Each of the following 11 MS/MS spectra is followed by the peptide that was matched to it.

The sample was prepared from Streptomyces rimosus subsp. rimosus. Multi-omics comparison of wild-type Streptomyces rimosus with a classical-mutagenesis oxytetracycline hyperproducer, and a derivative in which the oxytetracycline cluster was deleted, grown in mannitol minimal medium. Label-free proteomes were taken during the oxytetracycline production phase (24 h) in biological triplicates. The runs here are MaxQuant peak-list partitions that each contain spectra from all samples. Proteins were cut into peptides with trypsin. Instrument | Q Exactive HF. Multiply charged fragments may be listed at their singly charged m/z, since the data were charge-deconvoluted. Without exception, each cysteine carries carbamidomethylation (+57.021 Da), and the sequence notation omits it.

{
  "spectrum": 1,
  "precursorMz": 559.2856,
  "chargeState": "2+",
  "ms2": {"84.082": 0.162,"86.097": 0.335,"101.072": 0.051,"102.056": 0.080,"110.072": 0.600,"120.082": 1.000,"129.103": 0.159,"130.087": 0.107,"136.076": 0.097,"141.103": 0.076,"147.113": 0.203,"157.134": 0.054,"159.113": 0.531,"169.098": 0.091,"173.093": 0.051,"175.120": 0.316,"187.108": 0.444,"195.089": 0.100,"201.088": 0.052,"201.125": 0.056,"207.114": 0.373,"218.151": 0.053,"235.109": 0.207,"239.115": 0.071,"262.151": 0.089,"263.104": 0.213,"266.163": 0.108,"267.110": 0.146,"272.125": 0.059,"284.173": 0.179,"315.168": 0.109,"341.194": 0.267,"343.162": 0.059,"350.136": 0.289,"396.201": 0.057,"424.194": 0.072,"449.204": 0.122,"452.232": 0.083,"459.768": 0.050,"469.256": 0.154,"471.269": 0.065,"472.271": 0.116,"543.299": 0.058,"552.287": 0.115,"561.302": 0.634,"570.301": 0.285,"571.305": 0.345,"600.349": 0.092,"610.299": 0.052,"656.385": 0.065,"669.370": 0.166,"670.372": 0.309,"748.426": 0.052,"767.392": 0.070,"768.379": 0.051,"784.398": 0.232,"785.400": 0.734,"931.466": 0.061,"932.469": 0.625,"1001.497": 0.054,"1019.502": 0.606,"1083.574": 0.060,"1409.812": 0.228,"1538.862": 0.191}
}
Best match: VSFDVTQGHK
Posterior probability: 99%
Could also be: none
Chemical formula: C49H76N14O16 | Precursor mass error: +0.2 ppm | Explained intensity: 43% | Cleavages seen: 8 of 9 | Protein: Cold shock protein ScoF (scoF3, A0ABY3YW10) | Measured neutral mass: 1116.557 Da
Marked peaks: 147.113 = y1; 284.173 = y2; 341.194 = y3; 469.256 = y4; 570.301 = y5; 669.370 = y6; 784.398 = y7; 931.466 = y8; 187.108 = b2; 449.204 = b4; 129.103 = y1-18; 130.087 = y1-17; 266.163 = y2-18; 552.287 = y5-18; 169.098 = b2-18; 159.113 = a2; 350.136 = internal-SFD; 424.194 = internal-TQGH; 84.082 = K-17 immonium; 101.072 = Q immonium; 110.072 = H immonium; 120.082 = F immonium

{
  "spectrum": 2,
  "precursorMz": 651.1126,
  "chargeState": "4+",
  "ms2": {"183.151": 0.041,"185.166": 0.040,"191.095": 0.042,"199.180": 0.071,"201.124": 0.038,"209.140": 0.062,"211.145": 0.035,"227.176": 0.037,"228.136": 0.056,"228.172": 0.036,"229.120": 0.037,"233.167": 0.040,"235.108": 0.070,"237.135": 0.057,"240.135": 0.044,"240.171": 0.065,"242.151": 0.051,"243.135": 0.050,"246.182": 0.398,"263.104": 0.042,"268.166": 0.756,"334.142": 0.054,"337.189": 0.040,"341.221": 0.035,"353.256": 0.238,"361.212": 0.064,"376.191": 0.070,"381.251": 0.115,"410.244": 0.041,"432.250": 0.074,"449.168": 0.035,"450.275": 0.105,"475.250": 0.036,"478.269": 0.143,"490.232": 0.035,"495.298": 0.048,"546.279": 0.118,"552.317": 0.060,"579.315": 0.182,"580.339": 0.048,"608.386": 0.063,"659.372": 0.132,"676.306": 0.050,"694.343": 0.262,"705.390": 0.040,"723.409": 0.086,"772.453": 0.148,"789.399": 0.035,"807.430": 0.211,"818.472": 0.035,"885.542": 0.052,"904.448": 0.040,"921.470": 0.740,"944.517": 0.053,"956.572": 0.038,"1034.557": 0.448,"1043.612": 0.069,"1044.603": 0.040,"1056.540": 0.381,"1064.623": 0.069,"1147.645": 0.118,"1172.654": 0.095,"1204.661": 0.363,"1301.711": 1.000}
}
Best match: EKEISFDLLVAAIESALLIAYHR
Posterior probability: 90%
Could also be: none
Chemical formula: C120H193N29O35 | Precursor mass error: -0.0 ppm | Explained intensity: 11% | Cleavages seen: 8 of 22 | Protein: Transcription termination/antitermination protein NusA (nusA, A0ABY3Z2B0) | Measured neutral mass: 2600.421 Da
Marked peaks: 475.250 = y3; 546.279 = y4; 659.372 = y5; 772.453 = y6; 885.542 = y7; 956.572 = y8; 1043.612 = y9; 1172.654 = y10; 240.135 = b2-18; 579.315 = b10-17^2

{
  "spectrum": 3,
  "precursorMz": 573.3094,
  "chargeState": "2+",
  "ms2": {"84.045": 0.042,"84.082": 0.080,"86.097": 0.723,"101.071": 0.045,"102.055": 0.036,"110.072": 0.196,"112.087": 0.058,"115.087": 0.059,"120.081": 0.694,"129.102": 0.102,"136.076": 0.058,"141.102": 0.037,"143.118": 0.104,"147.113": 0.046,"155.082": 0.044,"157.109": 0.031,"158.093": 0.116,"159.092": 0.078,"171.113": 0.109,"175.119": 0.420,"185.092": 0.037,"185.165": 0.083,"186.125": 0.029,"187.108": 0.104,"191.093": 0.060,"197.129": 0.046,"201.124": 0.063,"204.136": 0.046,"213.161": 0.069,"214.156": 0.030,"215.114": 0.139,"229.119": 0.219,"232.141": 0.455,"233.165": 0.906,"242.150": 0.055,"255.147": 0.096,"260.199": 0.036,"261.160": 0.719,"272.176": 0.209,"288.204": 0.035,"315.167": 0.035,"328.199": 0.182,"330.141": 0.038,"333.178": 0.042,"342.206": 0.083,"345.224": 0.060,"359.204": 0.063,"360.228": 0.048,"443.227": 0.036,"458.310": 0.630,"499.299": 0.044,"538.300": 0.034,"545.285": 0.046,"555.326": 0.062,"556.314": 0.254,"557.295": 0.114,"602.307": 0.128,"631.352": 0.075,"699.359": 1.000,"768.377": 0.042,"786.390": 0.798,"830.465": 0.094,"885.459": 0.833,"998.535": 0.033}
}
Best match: FLVSPGWSPR
Posterior probability: 99%
Could also be: none
Chemical formula: C55H80N14O13 | Precursor mass error: +1.1 ppm | Explained intensity: 65% | Cleavages seen: 9 of 9 | Protein: 2-dehydro-3-deoxy-phosphogluconate aldolase (eda, A0ABY3Z8S6) | Measured neutral mass: 1144.604 Da
Marked peaks: 175.119 = y1; 272.176 = y2; 359.204 = y3; 545.285 = y4; 602.307 = y5; 699.359 = y6; 786.390 = y7; 885.459 = y8; 998.535 = y9; 261.160 = b2; 360.228 = b3; 157.109 = y1-18; 158.093 = y1-17; 255.147 = y2-17; 768.377 = y7-18; 233.165 = a2; 155.082 = internal-PG; 185.092 = internal-SP; 185.165 = internal-LV-28; 187.108 = internal-VS; 213.161 = internal-LV; 86.097 = L/I immonium; 112.087 = R-17 immonium; 120.081 = F immonium; 159.092 = W immonium

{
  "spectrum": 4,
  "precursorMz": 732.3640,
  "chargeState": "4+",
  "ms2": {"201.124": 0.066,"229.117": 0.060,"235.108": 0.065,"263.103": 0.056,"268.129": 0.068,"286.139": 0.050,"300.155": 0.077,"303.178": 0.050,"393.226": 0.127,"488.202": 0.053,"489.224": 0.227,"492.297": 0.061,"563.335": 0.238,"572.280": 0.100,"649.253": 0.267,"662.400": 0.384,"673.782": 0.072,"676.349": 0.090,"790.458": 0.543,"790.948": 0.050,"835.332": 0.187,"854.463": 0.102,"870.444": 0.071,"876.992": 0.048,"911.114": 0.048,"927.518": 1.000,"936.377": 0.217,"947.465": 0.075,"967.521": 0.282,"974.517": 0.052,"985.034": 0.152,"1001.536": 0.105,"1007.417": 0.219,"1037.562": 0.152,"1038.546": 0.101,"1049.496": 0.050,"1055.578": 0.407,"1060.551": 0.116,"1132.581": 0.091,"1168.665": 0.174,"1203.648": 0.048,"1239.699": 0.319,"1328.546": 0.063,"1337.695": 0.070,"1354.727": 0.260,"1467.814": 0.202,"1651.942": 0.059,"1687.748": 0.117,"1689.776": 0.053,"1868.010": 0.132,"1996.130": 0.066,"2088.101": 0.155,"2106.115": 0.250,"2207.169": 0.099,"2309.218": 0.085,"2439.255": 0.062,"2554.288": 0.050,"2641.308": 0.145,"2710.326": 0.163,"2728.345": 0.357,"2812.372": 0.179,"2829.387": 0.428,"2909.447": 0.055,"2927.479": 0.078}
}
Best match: PTSSDMTTHTDTALLDALQHQVAVFAR
Posterior probability: 99%
Could also be: none
Chemical formula: C125H200N36O43S | Precursor mass error: -0.7 ppm | Explained intensity: 69% | Cleavages seen: 23 of 26 | Protein: HTH-type transcriptional regulator YusO (yusO2, A0ABY3Z072) | Measured neutral mass: 2925.427 Da
Marked peaks: 393.226 = y3; 492.297 = y4; 563.335 = y5; 662.400 = y6; 790.458 = y7; 927.518 = y8; 1055.578 = y9; 1168.665 = y10; 1239.699 = y11; 1354.727 = y12; 1467.814 = y13; 790.948 = y14^2; 1651.942 = y15; 876.992 = y16^2; 1868.010 = y17; 985.034 = y18^2; 2106.115 = y19; 2207.169 = y20; 2439.255 = y22; 2554.288 = y23; 2641.308 = y24; 2728.345 = y25; 2829.387 = y26; 286.139 = b3; 488.202 = b5; 673.782 = b13^2; 1687.748 = b16; 1038.546 = y9-17; 1337.695 = y12-17; 2088.101 = y19-18; 2710.326 = y25-18; 2812.372 = y26-17; 268.129 = b3-18; 1328.546 = b13-18; 201.124 = internal-LD-28; 229.117 = internal-LD; 300.155 = internal-LDA

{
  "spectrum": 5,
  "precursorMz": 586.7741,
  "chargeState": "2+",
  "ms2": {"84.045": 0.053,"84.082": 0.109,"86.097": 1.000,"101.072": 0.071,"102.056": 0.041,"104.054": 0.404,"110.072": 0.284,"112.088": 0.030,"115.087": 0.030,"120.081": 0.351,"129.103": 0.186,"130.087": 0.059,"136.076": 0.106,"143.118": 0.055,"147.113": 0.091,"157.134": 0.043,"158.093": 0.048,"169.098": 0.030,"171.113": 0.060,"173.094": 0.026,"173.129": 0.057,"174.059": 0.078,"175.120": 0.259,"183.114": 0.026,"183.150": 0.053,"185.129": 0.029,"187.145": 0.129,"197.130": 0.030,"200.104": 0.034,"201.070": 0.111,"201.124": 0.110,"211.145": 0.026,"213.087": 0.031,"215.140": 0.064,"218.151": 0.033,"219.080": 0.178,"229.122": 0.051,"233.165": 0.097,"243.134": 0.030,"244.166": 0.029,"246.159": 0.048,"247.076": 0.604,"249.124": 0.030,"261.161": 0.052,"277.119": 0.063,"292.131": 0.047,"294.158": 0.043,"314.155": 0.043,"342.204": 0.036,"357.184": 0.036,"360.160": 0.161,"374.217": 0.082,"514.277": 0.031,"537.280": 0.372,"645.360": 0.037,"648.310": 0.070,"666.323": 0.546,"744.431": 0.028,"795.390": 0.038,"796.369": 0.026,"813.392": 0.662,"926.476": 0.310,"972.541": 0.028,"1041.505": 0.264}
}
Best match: MDLFEYQAR
Posterior probability: 99%
Could also be: none
Chemical formula: C52H77N13O16S | Precursor mass error: +0.4 ppm | Explained intensity: 73% | Cleavages seen: 8 of 8 | Protein: Succinate--CoA ligase [ADP-forming] subunit beta (sucC, A0ABY3Z1Y8) | Measured neutral mass: 1171.534 Da
Marked peaks: 175.120 = y1; 246.159 = y2; 374.217 = y3; 537.280 = y4; 666.323 = y5; 813.392 = y6; 926.476 = y7; 1041.505 = y8; 247.076 = b2; 360.160 = b3; 158.093 = y1-17; 648.310 = y5-18; 796.369 = y6-17; 219.080 = a2; 200.104 = internal-QA; 233.165 = internal-LF-28; 249.124 = internal-FE-28; 261.161 = internal-LF; 277.119 = internal-FE; 292.131 = internal-YQ; 84.045 = E-18 immonium; 86.097 = L/I immonium; 101.072 = Q immonium; 102.056 = E immonium; 104.054 = M immonium; 112.088 = R-17 immonium; 120.081 = F immonium; 136.076 = Y immonium

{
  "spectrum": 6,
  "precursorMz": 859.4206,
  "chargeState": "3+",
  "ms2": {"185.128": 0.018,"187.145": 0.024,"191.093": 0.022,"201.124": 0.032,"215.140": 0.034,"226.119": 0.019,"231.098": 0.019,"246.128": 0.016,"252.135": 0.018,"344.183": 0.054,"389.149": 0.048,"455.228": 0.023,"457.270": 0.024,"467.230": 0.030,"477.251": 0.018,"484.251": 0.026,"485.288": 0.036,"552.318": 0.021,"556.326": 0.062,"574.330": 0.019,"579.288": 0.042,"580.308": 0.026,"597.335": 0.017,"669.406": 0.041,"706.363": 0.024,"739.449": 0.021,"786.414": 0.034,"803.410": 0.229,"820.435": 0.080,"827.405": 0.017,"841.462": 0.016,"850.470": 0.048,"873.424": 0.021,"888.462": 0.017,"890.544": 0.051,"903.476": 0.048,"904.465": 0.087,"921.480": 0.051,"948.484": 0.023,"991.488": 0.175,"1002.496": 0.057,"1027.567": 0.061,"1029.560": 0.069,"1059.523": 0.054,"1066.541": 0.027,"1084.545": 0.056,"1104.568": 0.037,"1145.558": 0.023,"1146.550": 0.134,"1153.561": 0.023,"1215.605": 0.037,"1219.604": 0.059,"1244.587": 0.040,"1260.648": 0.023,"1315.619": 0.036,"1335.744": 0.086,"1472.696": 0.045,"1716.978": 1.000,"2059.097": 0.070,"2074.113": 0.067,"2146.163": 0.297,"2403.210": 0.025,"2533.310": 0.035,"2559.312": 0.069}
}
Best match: VDHGGILQTYCIDISTPTQQMAK
Posterior probability: 99%
Could also be: none
Chemical formula: C110H178N30O37S2 | Precursor mass error: -0.4 ppm | Explained intensity: 28% | Cleavages seen: 12 of 22 | Protein: TQXA domain-containing protein (SRIMR7_26685, A0ABY3Z6I0) | Measured neutral mass: 2575.240 Da
Marked peaks: 477.251 = y4; 706.363 = y6; 803.410 = y7; 904.465 = y8; 991.488 = y9; 1104.568 = y10; 1219.604 = y11; 579.288 = b6; 820.435 = b8; 921.480 = b9; 1084.545 = b10; 1244.587 = b11; 1472.696 = b13; 201.124 = y2-17; 903.476 = b9-18; 1066.541 = b10-18; 389.149 = internal-CID; 455.228 = internal-PTQQ

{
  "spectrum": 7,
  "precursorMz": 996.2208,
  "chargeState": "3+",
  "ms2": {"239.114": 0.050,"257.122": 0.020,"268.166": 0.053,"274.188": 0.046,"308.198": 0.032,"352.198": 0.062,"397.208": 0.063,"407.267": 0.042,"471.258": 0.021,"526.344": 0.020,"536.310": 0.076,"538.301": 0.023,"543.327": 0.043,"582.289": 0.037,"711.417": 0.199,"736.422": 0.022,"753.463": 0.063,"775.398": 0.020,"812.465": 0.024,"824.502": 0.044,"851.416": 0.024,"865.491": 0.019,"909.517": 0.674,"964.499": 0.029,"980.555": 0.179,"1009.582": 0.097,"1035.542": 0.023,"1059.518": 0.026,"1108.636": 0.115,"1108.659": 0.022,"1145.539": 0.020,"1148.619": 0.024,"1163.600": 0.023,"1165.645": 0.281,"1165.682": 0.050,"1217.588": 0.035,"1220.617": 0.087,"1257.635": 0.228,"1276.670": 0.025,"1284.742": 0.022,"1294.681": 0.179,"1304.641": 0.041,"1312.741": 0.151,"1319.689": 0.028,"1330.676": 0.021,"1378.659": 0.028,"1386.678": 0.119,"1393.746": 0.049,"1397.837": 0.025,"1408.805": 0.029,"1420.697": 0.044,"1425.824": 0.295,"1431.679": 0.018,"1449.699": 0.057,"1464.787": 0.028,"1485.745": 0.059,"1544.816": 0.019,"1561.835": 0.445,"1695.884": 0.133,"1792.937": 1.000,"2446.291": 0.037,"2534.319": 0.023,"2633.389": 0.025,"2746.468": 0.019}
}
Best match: KGNILQVAGQVGFLPAVEGQAPTPAGPTLR
Posterior probability: 99%
Could also be: none
Chemical formula: C134H220N38O39 | Precursor mass error: +0.2 ppm | Explained intensity: 53% | Cleavages seen: 15 of 29 | Protein: Enamine/imine deaminase (yabJ2, A0ABY3Z058) | Measured neutral mass: 2985.641 Da
Marked peaks: 543.327 = y5; 711.417 = y7; 812.465 = y8; 909.517 = y9; 980.555 = y10; 1165.645 = y12; 1294.681 = y13; 1393.746 = y14; 1464.787 = y15; 1561.835 = y16; 753.463 = b7; 824.502 = b8; 1009.582 = b10; 1165.682 = b12; 1312.741 = b13; 1425.824 = b14; 1148.619 = y12-17; 1276.670 = y13-18; 1544.816 = y16-17; 1408.805 = b14-17; 1284.742 = a13; 1397.837 = a14; 268.166 = internal-PAV; 397.208 = internal-PAVE; 582.289 = internal-PAVEGQ

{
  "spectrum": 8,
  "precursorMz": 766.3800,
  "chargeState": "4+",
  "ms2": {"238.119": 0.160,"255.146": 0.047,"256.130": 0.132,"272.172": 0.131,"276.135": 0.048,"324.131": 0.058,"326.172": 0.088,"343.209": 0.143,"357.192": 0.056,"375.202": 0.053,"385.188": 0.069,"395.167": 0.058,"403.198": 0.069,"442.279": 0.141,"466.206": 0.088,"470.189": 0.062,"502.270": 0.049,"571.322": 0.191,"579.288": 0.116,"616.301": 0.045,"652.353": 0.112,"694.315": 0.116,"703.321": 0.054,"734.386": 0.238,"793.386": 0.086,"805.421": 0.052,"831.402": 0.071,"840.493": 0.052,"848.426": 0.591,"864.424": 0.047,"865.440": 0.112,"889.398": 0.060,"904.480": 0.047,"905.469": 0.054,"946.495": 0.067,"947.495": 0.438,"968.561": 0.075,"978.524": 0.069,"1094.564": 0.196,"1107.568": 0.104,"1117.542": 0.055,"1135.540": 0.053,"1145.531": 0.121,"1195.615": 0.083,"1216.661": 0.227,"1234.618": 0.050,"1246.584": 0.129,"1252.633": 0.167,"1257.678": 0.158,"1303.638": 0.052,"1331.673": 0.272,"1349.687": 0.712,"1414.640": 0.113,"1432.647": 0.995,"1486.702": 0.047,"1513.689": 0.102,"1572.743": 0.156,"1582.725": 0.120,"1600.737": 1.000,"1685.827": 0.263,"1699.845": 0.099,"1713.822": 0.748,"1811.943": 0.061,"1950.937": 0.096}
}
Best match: HGEAAIDVASGHTGEPALPGTFVNYEVAPR
Posterior probability: 99%
Could also be: none
Chemical formula: C135H204N38O44 | Precursor mass error: +0.5 ppm | Explained intensity: 80% | Cleavages seen: 22 of 29 | Protein: Major membrane protein I (mmpI3, A0ABY3YTV6) | Measured neutral mass: 3061.491 Da
Marked peaks: 272.172 = y2; 343.209 = y3; 442.279 = y4; 571.322 = y5; 734.386 = y6; 848.426 = y7; 947.495 = y8; 1094.564 = y9; 1195.615 = y10; 1252.633 = y11; 1349.687 = y12; 324.131 = b3; 395.167 = b4; 466.206 = b5; 579.288 = b6; 694.315 = b7; 793.386 = b8; 864.424 = b9; 1145.531 = b12; 1246.584 = b13; 1432.647 = b15; 1600.737 = b17; 1713.822 = b18; 831.402 = b25^3; 255.146 = y2-17; 1234.618 = y11-18; 1331.673 = y12-18; 1414.640 = b15-18; 1582.725 = b17-18; 1950.937 = b21-18; 1117.542 = a12; 1572.743 = a17; 1685.827 = a18; 238.119 = internal-PGT-18; 256.130 = internal-PGT; 403.198 = internal-PGTF; 502.270 = internal-PGTFV

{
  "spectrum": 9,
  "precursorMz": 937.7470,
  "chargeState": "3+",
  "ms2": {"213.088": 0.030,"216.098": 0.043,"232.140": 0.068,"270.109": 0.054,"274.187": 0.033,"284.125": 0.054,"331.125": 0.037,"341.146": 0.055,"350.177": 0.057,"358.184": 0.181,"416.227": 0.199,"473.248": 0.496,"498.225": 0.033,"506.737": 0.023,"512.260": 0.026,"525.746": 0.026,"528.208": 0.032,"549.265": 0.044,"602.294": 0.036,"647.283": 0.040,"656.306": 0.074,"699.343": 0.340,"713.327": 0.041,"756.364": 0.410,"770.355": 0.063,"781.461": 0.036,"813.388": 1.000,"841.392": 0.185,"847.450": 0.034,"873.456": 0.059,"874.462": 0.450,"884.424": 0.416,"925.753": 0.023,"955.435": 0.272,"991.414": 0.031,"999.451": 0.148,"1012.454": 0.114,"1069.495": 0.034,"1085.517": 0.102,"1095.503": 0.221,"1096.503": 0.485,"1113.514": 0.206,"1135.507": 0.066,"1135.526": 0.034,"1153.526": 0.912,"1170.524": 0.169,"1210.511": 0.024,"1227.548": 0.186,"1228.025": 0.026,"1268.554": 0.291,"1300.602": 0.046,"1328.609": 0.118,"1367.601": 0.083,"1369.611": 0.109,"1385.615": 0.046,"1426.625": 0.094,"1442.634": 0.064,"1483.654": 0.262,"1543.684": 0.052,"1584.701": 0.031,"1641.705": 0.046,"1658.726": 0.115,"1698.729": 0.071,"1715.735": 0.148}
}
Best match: GGSRPGGSGGANGTGGTGGTDGPDAGGPEGPSGR
Posterior probability: 99%
Could also be: none
Chemical formula: C108H171N41O48 | Precursor mass error: -0.3 ppm | Explained intensity: 91% | Cleavages seen: 26 of 33 | Protein: Peptidase M48 domain-containing protein (SRIMR7_27210, A0ABY3Z8P2) | Measured neutral mass: 2810.219 Da
Marked peaks: 232.140 = y2; 416.227 = y4; 473.248 = y5; 602.294 = y6; 699.343 = y7; 350.177 = y7^2; 756.364 = y8; 813.388 = y9; 884.424 = y10; 999.451 = y11; 1096.503 = y12; 1153.526 = y13; 1268.554 = y14; 1369.611 = y15; 1426.625 = y16; 1483.654 = y17; 1584.701 = y18; 1641.705 = y19; 1698.729 = y20; 358.184 = b4; 512.260 = b6; 656.306 = b8; 713.327 = b9; 770.355 = b10; 841.392 = b11; 955.435 = b12; 1012.454 = b13; 506.737 = b13^2; 1113.514 = b14; 1170.524 = b15; 1227.548 = b16; 1328.609 = b17; 1385.615 = b18; 1442.634 = b19; 1543.684 = b20; 1658.726 = b21; 1715.735 = b22; 1135.507 = y13-18; 498.225 = b13-17^2; 1095.503 = b14-18; 1210.511 = b16-17; 1367.601 = b18-18; 991.414 = b25-17^2; 1085.517 = a14; 1300.602 = a17; 213.088 = internal-PD; 216.098 = internal-GTG; 270.109 = internal-DGP; 284.125 = internal-PDA; 331.125 = internal-GGTD; 341.146 = internal-GPDA

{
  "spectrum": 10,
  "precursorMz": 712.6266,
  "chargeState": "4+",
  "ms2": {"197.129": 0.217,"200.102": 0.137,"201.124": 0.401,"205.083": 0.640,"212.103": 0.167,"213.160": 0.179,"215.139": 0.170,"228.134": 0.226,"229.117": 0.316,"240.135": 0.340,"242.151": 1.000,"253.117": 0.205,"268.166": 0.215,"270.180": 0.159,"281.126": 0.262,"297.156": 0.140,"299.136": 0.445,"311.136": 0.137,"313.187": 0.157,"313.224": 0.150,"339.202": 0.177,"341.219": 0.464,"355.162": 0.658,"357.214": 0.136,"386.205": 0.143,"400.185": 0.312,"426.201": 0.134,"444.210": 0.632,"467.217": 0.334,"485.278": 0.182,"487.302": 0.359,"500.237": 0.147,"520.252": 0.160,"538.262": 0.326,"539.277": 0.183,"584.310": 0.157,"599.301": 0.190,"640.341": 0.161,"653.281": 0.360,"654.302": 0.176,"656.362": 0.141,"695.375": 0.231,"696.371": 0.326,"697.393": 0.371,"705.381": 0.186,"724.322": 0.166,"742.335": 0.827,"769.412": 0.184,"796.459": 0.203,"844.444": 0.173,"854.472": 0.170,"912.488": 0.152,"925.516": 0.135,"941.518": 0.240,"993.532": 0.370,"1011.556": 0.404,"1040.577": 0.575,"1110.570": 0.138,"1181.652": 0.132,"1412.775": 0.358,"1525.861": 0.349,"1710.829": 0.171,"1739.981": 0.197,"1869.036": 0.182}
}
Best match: GALVQDIVNTVAITAIQAQGAAPGGSPAADA
Posterior probability: 90%
Could also be: none
Chemical formula: C122H203N35O43 | Precursor mass error: -0.0 ppm | Explained intensity: 46% | Cleavages seen: 10 of 30 | Protein: Phosphate acetyltransferase (pta, A0ABY3YY03) | Measured neutral mass: 2846.477 Da
Marked peaks: 205.083 = y2; 444.210 = y5; 742.335 = y9; 242.151 = b3; 341.219 = b4; 584.310 = b6; 697.393 = b7; 796.459 = b8; 1011.556 = b10; 1181.652 = b12; 426.201 = y5-18; 724.322 = y9-18; 993.532 = b10-18; 313.224 = a4; 200.102 = internal-GAA; 212.103 = internal-PGG; 240.135 = internal-AAP; 297.156 = internal-GAAP; 299.136 = internal-PGGS; 313.187 = internal-AIQ; 355.162 = internal-PAAD; 357.214 = internal-AITA; 386.205 = internal-NTVA

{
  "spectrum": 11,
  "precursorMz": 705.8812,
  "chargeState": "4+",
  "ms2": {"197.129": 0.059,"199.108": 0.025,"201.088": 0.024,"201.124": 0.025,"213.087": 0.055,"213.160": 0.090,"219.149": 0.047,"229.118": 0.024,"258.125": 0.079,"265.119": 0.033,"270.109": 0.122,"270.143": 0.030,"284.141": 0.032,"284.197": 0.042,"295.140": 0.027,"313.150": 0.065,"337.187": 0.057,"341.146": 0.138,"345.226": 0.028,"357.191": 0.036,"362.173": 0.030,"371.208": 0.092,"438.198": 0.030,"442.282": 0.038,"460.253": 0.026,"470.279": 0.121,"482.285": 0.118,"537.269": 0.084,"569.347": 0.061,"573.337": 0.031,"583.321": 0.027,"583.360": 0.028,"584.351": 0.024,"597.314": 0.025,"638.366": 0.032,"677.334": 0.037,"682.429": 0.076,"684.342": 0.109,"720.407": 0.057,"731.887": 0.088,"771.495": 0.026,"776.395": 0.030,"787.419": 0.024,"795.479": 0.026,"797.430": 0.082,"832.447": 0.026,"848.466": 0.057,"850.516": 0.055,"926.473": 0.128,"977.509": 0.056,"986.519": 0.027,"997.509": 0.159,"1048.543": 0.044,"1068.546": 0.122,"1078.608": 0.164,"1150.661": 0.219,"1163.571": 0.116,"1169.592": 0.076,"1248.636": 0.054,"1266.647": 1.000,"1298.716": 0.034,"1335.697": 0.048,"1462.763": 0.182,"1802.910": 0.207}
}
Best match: IVAWIVPAPAPDGAPVPTAAELSDHVAR
Posterior probability: 99%
Could also be: none
Chemical formula: C129H202N34O37 | Precursor mass error: -0.5 ppm | Explained intensity: 72% | Cleavages seen: 18 of 27 | Protein: Long-chain-fatty-acid--CoA ligase (lcfB7, A0ABY3ZCG6) | Measured neutral mass: 2819.496 Da
Marked peaks: 345.226 = y3; 482.285 = y4; 597.314 = y5; 684.342 = y6; 797.430 = y7; 926.473 = y8; 997.509 = y9; 1068.546 = y10; 1169.592 = y11; 1266.647 = y12; 1462.763 = y14; 731.887 = y14^2; 1802.910 = y18; 213.160 = b2; 284.197 = b3; 470.279 = b4; 583.360 = b5; 682.429 = b6; 850.516 = b8; 1248.636 = y12-18; 442.282 = a4; 197.129 = internal-VP; 199.108 = internal-PT; 201.088 = internal-AE; 201.124 = internal-LS; 213.087 = internal-PD; 258.125 = internal-AW; 270.109 = internal-PDG; 270.143 = internal-PTA; 337.187 = internal-PAPA; 341.146 = internal-APDG; 357.191 = internal-VAW; 371.208 = internal-AWI; 438.198 = internal-PAPDG; 537.269 = internal-PDGAPV